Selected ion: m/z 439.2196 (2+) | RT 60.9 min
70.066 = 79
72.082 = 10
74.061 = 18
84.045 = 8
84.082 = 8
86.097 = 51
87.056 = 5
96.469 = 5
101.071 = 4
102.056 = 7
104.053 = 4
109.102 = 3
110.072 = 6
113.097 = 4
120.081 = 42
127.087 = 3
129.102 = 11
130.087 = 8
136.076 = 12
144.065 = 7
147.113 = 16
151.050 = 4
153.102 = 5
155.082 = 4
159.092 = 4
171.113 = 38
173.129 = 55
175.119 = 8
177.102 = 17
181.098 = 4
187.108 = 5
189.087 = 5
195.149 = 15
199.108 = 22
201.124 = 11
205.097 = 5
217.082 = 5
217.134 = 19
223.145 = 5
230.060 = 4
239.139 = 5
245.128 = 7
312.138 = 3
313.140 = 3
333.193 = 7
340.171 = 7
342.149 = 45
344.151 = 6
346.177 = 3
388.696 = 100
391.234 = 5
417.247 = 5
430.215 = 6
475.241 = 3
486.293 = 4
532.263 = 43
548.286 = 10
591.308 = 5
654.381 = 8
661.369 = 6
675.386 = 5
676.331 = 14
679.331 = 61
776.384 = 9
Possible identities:
1) TPFGNWR (confidence 95%)
Elemental formula: C41H56N12O10
Precursor mass error: +0.5 ppm
Intensity explained: 54%
Assigned peaks:
70.07	immonium P
74.06	a1
87.06	immonium N
120.08	immonium F
159.09	immonium W
171.11	a2
175.12	y1
177.10	int FG-CO
181.10	b2-H2O
199.11	b2
205.10	int FG
217.13	int PF-CO
245.13	int PF
340.17	y5²⁺
346.18	b3
388.70	y6²⁺
430.22	precursor-H2O²⁺
475.24	y3
532.26	y4
679.33	y5
776.38	y6

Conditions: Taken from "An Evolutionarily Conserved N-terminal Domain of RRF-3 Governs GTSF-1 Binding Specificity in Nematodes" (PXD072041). Organisms in this study: Caenorhabditis briggsae and Pristionchus pacificus. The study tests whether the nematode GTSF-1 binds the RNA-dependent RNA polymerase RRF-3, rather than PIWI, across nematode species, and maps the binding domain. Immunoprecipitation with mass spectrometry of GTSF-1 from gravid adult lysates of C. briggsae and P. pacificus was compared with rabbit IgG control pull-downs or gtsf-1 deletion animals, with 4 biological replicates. Sample conditions: material: whole animals (gravid adults); genotype: wild type; treatment: IgG control (rabbit IgG); time: adult; extract: immunoprecipitation. Digestion of the proteins employed trypsin. These are HCD spectra acquired on Q Exactive Plus.